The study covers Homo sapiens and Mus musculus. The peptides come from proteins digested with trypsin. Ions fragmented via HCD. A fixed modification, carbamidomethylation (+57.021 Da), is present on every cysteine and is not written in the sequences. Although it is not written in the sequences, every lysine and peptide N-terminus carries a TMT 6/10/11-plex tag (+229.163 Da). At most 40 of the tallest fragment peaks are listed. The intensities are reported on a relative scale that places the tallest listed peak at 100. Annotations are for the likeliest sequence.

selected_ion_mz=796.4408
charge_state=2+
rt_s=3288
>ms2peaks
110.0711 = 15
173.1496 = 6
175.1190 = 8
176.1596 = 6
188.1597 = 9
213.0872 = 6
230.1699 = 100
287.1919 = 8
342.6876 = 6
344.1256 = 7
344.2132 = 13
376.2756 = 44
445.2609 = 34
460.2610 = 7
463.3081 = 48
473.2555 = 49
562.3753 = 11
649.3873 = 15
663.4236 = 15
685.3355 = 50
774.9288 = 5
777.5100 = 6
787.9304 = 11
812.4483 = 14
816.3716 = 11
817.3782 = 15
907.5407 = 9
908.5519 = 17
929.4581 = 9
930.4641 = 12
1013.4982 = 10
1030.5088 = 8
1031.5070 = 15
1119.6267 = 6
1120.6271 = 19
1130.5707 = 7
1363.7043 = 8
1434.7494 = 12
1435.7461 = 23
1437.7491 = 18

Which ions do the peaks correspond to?
376.28 -> y1+ | 463.31 -> y2+ | 562.38 -> y3+ | 663.42 -> y4+ | 907.54 -> y6+ | 1119.63 -> y8+ | 287.19 -> b1+ | 344.21 -> b2+ | 473.26 -> b3+ | 685.34 -> b5+ | 816.37 -> b6+ | 929.46 -> b7+ | 1030.51 -> b8+ | 445.26 -> a3+ | 787.93 -> parent-NH3++ | 213.09 -> int(PD) | 344.13 -> int(PDM) | 230.17 -> whole tag

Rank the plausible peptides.
GGEPDMLTVSK
P(correct): 99%